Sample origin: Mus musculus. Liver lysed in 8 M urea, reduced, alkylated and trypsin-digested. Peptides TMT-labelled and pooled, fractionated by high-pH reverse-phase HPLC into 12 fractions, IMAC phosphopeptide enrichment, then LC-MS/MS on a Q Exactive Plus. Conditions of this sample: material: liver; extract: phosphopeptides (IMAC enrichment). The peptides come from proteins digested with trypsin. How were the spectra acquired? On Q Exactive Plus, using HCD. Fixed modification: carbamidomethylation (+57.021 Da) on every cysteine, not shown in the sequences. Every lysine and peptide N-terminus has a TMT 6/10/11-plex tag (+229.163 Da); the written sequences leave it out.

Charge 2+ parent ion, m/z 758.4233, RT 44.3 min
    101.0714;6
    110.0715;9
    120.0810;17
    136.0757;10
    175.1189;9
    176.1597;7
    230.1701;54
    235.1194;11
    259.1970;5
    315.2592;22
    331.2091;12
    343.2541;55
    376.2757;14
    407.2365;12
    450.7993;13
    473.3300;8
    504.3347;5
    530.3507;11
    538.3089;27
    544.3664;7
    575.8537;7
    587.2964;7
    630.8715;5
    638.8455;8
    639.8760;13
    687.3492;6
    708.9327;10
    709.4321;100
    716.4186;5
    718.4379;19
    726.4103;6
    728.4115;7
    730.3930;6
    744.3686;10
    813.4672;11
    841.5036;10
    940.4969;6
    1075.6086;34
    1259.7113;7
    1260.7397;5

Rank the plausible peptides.
IPHLS[Phospho]EGPK (99%)

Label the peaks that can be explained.
110.0715: Imm-H | 230.1701: cleaved tag | 235.1194: int PH | 315.2592: a1 | 343.2541: b1 | 376.2757: y1 | 473.3300: y2 | 530.3507: y3 | 538.3089: y8-H3PO4++ | 587.2964: y8++ | 709.4321: prec-H3PO4++ | 728.4115: y5-H3PO4 | 841.5036: y6-H3PO4 | 1075.6086: y8-H3PO4

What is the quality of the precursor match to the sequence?
The m/z calculates to 758.4205, so the error is +3.7 ppm.